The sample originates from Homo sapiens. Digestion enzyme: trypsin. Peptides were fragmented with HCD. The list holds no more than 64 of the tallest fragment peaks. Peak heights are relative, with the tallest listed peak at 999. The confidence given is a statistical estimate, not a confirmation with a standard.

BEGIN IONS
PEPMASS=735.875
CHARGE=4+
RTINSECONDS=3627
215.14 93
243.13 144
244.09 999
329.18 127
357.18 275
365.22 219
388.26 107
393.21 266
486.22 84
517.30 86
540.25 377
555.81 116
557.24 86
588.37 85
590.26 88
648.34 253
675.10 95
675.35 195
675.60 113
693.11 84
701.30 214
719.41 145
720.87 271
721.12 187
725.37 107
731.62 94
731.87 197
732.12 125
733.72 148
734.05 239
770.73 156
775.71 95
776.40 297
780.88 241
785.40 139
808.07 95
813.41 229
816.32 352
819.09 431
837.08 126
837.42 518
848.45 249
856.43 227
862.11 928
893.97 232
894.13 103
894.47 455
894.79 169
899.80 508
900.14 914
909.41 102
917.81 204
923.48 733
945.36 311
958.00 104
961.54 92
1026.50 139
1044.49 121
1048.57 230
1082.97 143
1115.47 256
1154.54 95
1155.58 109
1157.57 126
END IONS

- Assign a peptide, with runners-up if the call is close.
  (carb)-EALEQQRQQLLTERQNFHMEQLK
Estimated confidence: 0.99

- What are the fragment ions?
  m/z 244.09: b2
m/z 862.11: y20(3+)
m/z 900.14: y21(3+)+i
m/z 923.48: y22(3+)
m/z 837.42: y13(2+)
m/z 899.80: y21(3+)
m/z 894.47: y14(2+)+i
m/z 819.09: y19(3+)
m/z 776.40: y18(3+)
m/z 357.18: b3
m/z 648.34: y5
m/z 780.88: y12(2+)
m/z 734.05: y17(3+)+i
m/z 893.97: y14(2+)
m/z 731.87: p-NH3(4+)+i
m/z 675.35: y21(4+)+i
m/z 733.72: y17(3+)
m/z 243.13: internal LE
m/z 785.40: y6
m/z 1026.50: b8
m/z 329.18: a3
m/z 732.12: p-NH3(4+)+2i
m/z 675.60: y21(4+)+2i
m/z 1155.58: y18-NH3(2+)
m/z 388.26: y3
m/z 958.00: y15(2+)
m/z 675.10: y21(4+)
m/z 731.62: p-NH3(4+)
m/z 215.14: internal LT
m/z 517.30: y4
m/z 486.22: b4